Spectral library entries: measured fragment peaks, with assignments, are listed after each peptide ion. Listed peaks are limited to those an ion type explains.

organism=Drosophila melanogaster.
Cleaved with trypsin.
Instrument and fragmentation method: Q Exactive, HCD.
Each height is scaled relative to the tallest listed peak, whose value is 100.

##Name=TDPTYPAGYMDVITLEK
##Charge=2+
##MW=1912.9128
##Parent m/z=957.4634
m/z (Th)|Height|annotation
129.102|5|y1-H2O
136.076|37|imm. Y
141.102|5|int PA-CO
147.113|5|y1
169.097|8|int PA
171.113|21|int PT-CO
181.097|88|int PT-H2O
189.088|4|a2
199.108|45|int PT
217.082|12|b2
226.118|7|int PAG
233.128|5|int YP-CO
237.123|5|int TY-CO
258.145|7|y2-H2O
261.123|6|int YP
265.119|6|int TY
276.154|6|y2
296.124|12|b3-H2O
314.134|9|b3
344.160|35|int PTY-H2O
362.171|11|int PTY
389.181|13|int YPAG
389.238|5|y3
397.172|45|b4-H2O
415.182|16|b4
490.287|21|y4
520.226|8|int PAGYM
560.234|26|b5-H2O
578.245|18|b5
603.370|14|y5
635.248|24|int PAGYMD
668.845|15|y12 2+
702.440|11|y6
750.376|9|y13 2+
817.473|8|y7
1111.568|7|y9
1168.592|17|y10
1239.630|12|y11
1318.681|5|y12-H2O
1336.682|100|y12
1499.751|6|y13
//
Match confidence: confident, 99%

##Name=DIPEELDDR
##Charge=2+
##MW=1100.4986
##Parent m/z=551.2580
m/z (Th)|Height|annotation
102.055|12|imm. E
158.093|7|y1-NH3
175.119|53|y1
201.123|100|a2
229.118|10|b2
290.145|64|y2
356.145|19|int PEE
405.172|8|y3
428.195|5|y7-H2O 2+
437.201|63|y7 2+
518.258|15|y4
584.254|10|b5
629.290|7|y5-H2O
647.299|61|y5
758.327|7|y6-H2O
776.341|67|y6
873.395|60|y7
//
Match confidence: confident, 99%

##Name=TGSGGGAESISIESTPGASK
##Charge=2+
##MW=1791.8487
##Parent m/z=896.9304
m/z (Th)|Height|annotation
129.102|8|y1-H2O
145.061|5|int GS
147.113|8|y1
159.076|7|b2
226.118|5|int PGA
234.146|13|y2
342.140|5|b5-H2O
399.163|8|b6-H2O
441.244|7|y5-H2O
459.256|100|y5
470.199|18|b7-H2O
560.303|9|y6
599.242|10|b8-H2O
617.250|6|b8
647.338|15|y7
686.271|8|b9-H2O
704.282|6|b9
758.360|7|y8-H2O
776.379|22|y8
799.348|6|b10-H2O
889.460|12|y9
958.482|5|y10-H2O
976.495|45|y10
1089.567|12|y11
1176.616|17|y12
1305.641|8|y13
//
Match confidence: confident, 99%

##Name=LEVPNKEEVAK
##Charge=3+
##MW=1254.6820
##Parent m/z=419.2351
m/z (Th)|Height|annotation
102.055|16|imm. E
129.102|44|y1-H2O
130.086|25|y1-NH3
147.113|35|y1
201.123|55|y2-NH3
215.139|66|a2
218.150|18|y2
243.133|52|b2
317.217|8|y3
340.197|10|int PNK
409.225|9|y7 2+
446.261|8|y4
448.743|7|y8-H2O 2+
449.237|16|y8-NH3 2+
457.750|100|y8 2+
507.283|12|y9 2+
557.293|5|y5-H2O
575.303|16|y5
598.284|7|int PNKEE
697.352|11|int PNKEEV
703.398|18|y6
817.440|24|y7
914.495|24|y8
//
Match confidence: confident, 99%